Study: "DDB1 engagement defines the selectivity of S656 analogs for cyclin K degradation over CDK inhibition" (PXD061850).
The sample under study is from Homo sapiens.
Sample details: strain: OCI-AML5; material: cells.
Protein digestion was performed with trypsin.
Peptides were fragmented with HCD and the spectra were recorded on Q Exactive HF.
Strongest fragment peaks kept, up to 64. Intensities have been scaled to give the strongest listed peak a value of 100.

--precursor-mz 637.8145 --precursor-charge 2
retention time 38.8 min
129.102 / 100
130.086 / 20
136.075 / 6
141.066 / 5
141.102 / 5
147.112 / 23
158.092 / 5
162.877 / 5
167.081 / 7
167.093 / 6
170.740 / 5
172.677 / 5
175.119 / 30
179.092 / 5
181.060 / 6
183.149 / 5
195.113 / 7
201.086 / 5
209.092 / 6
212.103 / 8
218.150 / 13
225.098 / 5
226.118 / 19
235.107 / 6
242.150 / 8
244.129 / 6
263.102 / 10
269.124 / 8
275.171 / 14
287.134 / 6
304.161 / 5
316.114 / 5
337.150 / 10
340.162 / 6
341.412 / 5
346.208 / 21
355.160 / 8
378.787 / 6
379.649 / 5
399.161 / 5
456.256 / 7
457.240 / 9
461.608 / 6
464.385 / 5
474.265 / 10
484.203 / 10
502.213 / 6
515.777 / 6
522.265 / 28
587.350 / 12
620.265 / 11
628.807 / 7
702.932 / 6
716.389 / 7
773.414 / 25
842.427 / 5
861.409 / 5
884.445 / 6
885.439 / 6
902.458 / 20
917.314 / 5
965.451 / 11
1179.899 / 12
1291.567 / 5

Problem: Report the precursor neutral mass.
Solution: With 1.00728 as the proton mass, (m/z − 1.00728) × 2 = 1273.614 Da.

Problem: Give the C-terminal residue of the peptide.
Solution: The residue is lysine (K).

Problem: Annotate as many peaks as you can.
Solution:
147.112 y1 +K
218.150 y2 +A
275.171 y3 +G
346.208 y4 +A
474.265 y5 +Q
587.350 y6 +I
716.389 y7 +E
773.414 y8 +G
902.458 y9 +E
515.777 y10 2+ +K
502.213 b4
129.102 y1-H2O
130.086 y1-NH3
457.240 y5-NH3
884.445 y9-H2O
355.160 b3-H2O
484.203 b4-H2O
628.807 precursor-H2O 2+
316.114 int(EGE)

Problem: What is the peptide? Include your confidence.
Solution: EDKEGEIQAGAK
Confidence in the match: confident, 99%

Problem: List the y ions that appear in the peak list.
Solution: y1, y2, y3, y4, y5, y6, y7, y8, y9 and y10.

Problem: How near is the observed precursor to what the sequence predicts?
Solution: The m/z calculates to 637.8148, so the error is -0.4 ppm.